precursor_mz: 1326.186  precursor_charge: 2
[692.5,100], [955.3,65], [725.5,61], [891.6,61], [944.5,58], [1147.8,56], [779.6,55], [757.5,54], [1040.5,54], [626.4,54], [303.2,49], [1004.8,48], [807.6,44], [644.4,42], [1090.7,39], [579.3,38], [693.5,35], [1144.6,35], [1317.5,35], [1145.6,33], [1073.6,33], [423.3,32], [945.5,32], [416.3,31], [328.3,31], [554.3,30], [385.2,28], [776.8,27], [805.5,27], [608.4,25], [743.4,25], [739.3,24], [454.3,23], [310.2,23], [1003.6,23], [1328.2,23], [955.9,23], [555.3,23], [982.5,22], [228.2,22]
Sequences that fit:
#1 TGTVLTAVLQDHGTLAEHDIYIAGR: 90%
PTMs: none | Molecular formula: C116H187N33O38 | Calculated monoisotopic mass: 2650.3715 Da | Explained intensity: 57% | Backbone bonds with an ion: 12 of 24 | Precursor neutral mass: 2650.357 Da | Order taken from the database: T1-L5, T6-A7, L9-D11, H12-L15, A23-R25
Assigned peaks:
mz,ion
692.5,y6
955.3,y17++
725.5,b8-H2O
944.5,y8
626.4,b7-H2O
303.2,y3
1004.8,y18++
807.6,y7
644.4,b7
1090.7,y20++
579.3,y5
693.5,y6 isotope
1144.6,y10
1317.5,p-H2O++
1073.6,y9
945.5,y8 isotope
416.3,y4
776.8,y14++
743.4,b8
454.3,b5-H2O

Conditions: enzyme=trypsin. Run on Orbitrap Fusion, fragmented with HCD. The fragment scans are low resolution (about ±0.5 m/z).